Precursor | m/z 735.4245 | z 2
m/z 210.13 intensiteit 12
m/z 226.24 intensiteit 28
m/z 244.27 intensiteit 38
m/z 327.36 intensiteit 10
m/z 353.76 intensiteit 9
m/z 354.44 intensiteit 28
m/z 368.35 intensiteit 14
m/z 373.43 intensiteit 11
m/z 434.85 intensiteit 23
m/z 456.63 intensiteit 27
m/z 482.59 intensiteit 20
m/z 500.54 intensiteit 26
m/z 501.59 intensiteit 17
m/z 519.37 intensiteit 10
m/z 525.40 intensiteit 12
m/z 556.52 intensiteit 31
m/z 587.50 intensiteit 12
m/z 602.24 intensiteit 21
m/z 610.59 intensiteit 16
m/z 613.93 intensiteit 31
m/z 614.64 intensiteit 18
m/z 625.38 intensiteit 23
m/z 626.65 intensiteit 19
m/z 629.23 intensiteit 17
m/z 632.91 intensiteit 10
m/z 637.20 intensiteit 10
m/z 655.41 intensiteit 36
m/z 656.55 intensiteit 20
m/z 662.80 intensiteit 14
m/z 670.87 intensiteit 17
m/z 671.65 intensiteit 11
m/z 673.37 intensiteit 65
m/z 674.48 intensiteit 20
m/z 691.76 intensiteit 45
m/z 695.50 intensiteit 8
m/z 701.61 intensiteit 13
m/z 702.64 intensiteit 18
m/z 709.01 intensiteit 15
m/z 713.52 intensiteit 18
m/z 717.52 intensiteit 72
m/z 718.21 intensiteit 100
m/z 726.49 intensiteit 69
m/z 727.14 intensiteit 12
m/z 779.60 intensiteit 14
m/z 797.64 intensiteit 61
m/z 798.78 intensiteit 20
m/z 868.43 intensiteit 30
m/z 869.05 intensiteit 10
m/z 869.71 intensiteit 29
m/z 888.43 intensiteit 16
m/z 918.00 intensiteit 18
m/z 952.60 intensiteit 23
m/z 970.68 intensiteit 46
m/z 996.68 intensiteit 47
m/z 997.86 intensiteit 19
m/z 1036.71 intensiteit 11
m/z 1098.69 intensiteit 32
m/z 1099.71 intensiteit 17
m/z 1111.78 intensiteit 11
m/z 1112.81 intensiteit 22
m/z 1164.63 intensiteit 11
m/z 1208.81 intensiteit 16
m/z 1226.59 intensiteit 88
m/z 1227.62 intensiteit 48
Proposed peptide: STVADKAPAEKKPK (99%)
PTMs: none; Formula: C64H112N18O21; Calculated monoisotopic mass: 1468.8249 Da; Explained intensity: 56%; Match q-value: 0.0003; Observed mass: 1468.834 Da
Annotation:
- b12, 1226.59
- precursor-H2O++, 726.49
- b7, 673.37
- y7, 797.64
- b12 iso1, 1227.62
- y9, 996.68
- b10, 970.68
- y2, 244.27
- b7-H2O, 655.41
- b11, 1098.69
- b12++, 613.93
- y10++, 556.52
- y8, 868.43
- y3-H2O, 354.44
- y2-H2O, 226.24
- y4, 500.54
- y8++, 434.85
- b10-H2O, 952.60
- b6, 602.24
- b7-H2O iso1, 656.55
- b7 iso1, 674.48
- y7 iso1, 798.78
- y9 iso1, 997.86
- b11 iso1, 1099.71
- b12-H2O, 1208.81
- y7-H2O, 779.60
- y10, 1111.78

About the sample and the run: Bacteroids purified from nodules, proteins acetone-precipitated, reduced, alkylated, digested with trypsin/Lys-C, spiked with Hi3 Phos B standard; nanoACQUITY UPLC 100 min gradient, LTQ-Orbitrap. Recorded for this sample: material: root nodule bacteroids. Proteins were digested with trypsin. Setup: LTQ Orbitrap, CID. Fragments were measured at unit resolution, so match them within 0.5 m/z.